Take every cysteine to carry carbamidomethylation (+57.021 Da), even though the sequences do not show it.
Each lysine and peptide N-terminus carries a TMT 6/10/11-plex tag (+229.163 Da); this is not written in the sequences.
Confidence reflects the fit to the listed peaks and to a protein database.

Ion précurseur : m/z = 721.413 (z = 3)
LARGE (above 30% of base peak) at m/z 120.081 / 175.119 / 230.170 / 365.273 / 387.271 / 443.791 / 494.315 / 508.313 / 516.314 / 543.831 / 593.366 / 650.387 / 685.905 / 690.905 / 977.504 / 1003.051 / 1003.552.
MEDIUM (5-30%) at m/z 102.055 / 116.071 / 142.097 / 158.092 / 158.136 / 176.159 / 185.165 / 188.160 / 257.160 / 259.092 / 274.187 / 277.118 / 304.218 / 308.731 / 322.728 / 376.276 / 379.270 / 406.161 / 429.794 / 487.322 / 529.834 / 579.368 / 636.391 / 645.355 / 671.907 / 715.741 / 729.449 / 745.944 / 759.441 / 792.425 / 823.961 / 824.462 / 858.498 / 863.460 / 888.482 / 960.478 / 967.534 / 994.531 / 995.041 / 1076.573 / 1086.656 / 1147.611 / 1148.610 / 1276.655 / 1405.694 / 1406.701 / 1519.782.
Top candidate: GKIEEAVNAFEELVR
Posterior probability: 99%
PTMs: only the fixed ones; Elemental formula: C91[13C]8H162N22[15N]2O29; Calculated mass: 2161.2149 Da; Explained intensity: 71%; Cleavages seen: 13 of 14; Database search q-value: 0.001; Taxon: Mus musculus; Residues whose order the peaks leave open: G1-K2
Peak labels:
102.055 → immonium E
120.081 → immonium F
158.092 → y1-NH3
175.119 → y1
230.170 → tag ion
257.160 → y2-NH3
259.092 → internal EE
274.187 → y2
277.118 → internal FE
322.728 → b2(2+)
379.270 → b3(2+)
387.271 → y3
406.161 → internal FEE
443.791 → b4(2+)
508.313 → b5(2+)
516.314 → y4
543.831 → b6(2+)
593.366 → b7(2+)
645.355 → y5
650.387 → b8(2+)
685.905 → b9(2+)
715.741 → precursor-NH3(3+)
759.441 → b10(2+)
792.425 → y6
823.961 → b11(2+)
824.462 → b11(2+) isotope
863.460 → y7
888.482 → b12(2+)
960.478 → y8-NH3
977.504 → y8
1076.573 → y9
1086.656 → b6
1147.611 → y10
1148.610 → y10 isotope
1276.655 → y11
1405.694 → y12
1406.701 → y12 isotope

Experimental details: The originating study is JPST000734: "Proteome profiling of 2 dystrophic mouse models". Origin (species): Mus musculus. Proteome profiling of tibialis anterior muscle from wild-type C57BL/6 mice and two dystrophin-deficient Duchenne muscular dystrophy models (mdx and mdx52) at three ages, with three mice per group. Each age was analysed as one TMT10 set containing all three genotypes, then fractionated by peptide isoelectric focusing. Experimental condition: strain: C57BL/6 background; material: tibialis anterior muscle; health: mixed: healthy and Duchenne muscular dystrophy models; multiplexed genotypes: wild type, mdx, mdx52 (3 mice each); fraction: IEF fraction 51. Protease for the digest: trypsin. The instrument in this experiment was Q Exactive; ions were fragmented by HCD.